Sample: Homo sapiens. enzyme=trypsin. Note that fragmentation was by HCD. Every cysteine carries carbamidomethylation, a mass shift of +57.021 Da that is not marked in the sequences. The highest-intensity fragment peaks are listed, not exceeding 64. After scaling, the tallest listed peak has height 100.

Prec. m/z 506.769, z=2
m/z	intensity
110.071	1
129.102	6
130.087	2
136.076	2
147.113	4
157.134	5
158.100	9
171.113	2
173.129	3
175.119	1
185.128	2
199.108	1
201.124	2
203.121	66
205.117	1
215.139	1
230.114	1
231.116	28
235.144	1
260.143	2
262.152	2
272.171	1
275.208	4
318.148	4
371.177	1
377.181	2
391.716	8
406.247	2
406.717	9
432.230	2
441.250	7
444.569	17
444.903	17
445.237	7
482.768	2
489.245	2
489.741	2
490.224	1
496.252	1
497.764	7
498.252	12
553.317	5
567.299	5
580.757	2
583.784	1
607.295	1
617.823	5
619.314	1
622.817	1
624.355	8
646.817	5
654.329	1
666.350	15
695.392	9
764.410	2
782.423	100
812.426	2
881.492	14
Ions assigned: 147.113: y1 +K; 275.208: y2 +K; 406.247: y3 +M; 553.317: y4 +F; 624.355: y5 +A; 695.392: y6 +A; 782.423: y7 +S; 391.716: y7++; 881.492: y8 +V; 441.250: y8++; 231.116: b2 +MV; 318.148: b3 +S; 607.295: b6 +AAF; 129.102: y1-H2O; 130.087: y1-NH3; 764.410: y7-H2O; 371.177: b4-H2O; 203.121: a2; 497.764: p-H2O++; 498.252: p-NH3++; 230.114: internal SAA; 260.143: internal MK; 377.181: internal SAAF
Possible peptides:
1) MVSAAFMKK - 0.99
Modified residues: none; Calculated monoisotopic mass: 1011.5245 Da; Protein: DNA replication licensing factor MCM3 (MCM3, P25205); Protein positions: 562-570; Precursor neutral mass: 1011.523 Da